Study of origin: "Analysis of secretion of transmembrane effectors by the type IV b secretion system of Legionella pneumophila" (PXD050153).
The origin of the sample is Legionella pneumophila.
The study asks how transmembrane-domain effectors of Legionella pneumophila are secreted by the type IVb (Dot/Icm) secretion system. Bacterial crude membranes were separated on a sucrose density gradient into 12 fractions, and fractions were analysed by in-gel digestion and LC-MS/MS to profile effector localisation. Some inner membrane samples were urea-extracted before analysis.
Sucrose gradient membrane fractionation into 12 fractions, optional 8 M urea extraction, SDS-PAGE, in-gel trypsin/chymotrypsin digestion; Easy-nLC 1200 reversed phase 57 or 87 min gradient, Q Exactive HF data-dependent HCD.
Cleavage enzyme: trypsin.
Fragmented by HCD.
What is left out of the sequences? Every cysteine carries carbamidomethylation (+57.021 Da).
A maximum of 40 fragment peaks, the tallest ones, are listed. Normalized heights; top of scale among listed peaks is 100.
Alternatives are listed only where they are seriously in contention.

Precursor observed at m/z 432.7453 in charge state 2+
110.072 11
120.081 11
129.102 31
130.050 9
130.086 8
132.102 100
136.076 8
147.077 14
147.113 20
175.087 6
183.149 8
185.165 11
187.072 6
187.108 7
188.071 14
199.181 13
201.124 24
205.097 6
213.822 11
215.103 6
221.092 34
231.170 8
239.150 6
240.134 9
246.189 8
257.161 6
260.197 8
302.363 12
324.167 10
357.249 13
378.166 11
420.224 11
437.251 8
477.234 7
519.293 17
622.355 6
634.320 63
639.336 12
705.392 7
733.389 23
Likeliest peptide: KQYVDVL [0.98]
Mods: none; Bond coverage: 5 of 6; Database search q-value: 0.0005; Protein's organism: Legionella pneumophila; Measured neutral mass: 863.476 Da; Residues whose order the peaks leave open: K1-Q2
Peak assignments: 132.102 -> y1, 136.076 -> imm. Y, 187.108 -> VD-CO internal, 215.103 -> VD internal, 231.170 -> y2, 239.150 -> b2-H2O, 240.134 -> b2-NH3, 257.161 -> b2, 378.166 -> YVD internal, 420.224 -> b3, 477.234 -> YVDV internal, 519.293 -> b4, 634.320 -> b5, 705.392 -> a6, 733.389 -> b6